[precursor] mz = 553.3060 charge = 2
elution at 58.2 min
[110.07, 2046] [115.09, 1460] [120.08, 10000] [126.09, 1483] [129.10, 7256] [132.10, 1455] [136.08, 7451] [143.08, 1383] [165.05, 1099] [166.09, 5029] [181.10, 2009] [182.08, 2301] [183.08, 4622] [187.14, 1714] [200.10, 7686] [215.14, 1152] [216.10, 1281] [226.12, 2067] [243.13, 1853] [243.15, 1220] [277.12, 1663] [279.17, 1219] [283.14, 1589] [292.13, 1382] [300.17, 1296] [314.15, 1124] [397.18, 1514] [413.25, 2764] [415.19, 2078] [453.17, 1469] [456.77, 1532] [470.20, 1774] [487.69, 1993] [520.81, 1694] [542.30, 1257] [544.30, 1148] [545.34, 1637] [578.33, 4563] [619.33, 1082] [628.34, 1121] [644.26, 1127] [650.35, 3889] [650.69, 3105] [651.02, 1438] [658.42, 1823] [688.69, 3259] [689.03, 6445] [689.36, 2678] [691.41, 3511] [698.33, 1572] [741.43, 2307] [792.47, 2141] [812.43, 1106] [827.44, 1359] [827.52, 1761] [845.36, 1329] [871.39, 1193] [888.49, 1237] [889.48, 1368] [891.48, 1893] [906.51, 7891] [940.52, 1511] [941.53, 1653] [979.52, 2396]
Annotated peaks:
m/z 166.09: y1 +F
m/z 279.17: y2 +L
m/z 578.33: y5 +GNK
m/z 691.41: y6 +L
m/z 792.47: y7 +T
m/z 906.51: y8 +N
m/z 200.10: b2 +AQ
m/z 314.15: b3 +N
m/z 415.19: b4 +T
m/z 827.44: b8
m/z 940.52: b9 +L
m/z 888.49: y8-18
m/z 889.48: y8-17
m/z 183.08: b2-17
m/z 397.18: b4-18
m/z 544.30: precursor-18^2
m/z 300.17: int. GNK
m/z 413.25: int. LGNK
m/z 120.08: Imm-F
m/z 941.53: b9 iso1
Best hit: AQNTLGNKLF
Match confidence: 99%
Other contenders: none
Mods: none
Elemental formula: C49H80N14O15
Precursor error: +4.2 ppm
Bonds covered: 6 of 9
Protein: Ferroportin (SLC40A1, Q9NP59)
Taxon: Homo sapiens
Neutral mass: 1104.597 Da

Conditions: Taxonomy: Homo sapiens. Experimental condition: extract: HLA-I bound peptides (immunoprecipitation). The spectra come from peptides that were not subjected to protease digestion. Instrument used: Orbitrap Fusion Lumos. Fragmentation used: HCD.